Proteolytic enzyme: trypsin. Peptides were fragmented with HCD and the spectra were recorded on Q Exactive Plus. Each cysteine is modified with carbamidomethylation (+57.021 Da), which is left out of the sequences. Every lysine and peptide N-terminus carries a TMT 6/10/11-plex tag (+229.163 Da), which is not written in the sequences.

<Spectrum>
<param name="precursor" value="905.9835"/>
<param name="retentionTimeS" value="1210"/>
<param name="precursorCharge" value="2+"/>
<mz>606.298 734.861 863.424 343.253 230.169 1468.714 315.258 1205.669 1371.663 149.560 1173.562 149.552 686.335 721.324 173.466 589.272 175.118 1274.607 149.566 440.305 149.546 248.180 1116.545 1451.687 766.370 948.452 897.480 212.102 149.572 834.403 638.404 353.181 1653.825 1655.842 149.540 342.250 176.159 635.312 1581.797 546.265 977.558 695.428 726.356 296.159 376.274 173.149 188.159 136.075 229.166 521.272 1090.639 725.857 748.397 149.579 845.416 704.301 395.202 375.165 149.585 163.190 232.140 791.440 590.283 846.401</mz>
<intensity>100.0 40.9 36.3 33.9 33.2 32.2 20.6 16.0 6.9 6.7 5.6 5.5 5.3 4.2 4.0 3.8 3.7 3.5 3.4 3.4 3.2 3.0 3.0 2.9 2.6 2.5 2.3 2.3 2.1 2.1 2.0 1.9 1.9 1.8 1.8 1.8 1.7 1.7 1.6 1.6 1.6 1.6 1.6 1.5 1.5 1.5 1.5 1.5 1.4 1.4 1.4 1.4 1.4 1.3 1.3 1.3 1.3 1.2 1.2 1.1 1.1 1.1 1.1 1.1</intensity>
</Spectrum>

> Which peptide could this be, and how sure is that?
1. LPPTGPANIDPNYGR [0.99]

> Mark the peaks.
- immonium Y, 136.075
- y1, 175.118
- internal-PN, 212.102
- intact tag, 230.169
- y2, 232.140
- internal-PPT, 296.159
- a1, 315.258
- b1, 343.253
- internal-PPTG, 353.181
- internal-PNY, 375.165
- y3, 395.202
- b2, 440.305
- internal-PPTGPA, 521.272
- y5-NH3, 589.272
- y5, 606.298
- b4, 638.404
- y13++, 686.335
- b5, 695.428
- y6-NH3, 704.301
- y6, 721.324
- y14-H2O++, 725.857
- y14-H2O++ M+1, 726.356
- y14++, 734.861
- y7, 834.403
- y8, 948.452
- b8, 977.558
- b9, 1090.639
- y10, 1116.545
- y11, 1173.562
- b10, 1205.669
- y12, 1274.607
- y13, 1371.663
- y14-NH3, 1451.687
- y14, 1468.714

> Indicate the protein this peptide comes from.
LsmAD domain-containing protein (CTHT_0015730, G0S224, Chaetomium thermophilum), residues 702 to 716.

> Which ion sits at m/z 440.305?
mz=440.305; ion=b2; description=the first 2 residues (LP), charge 1+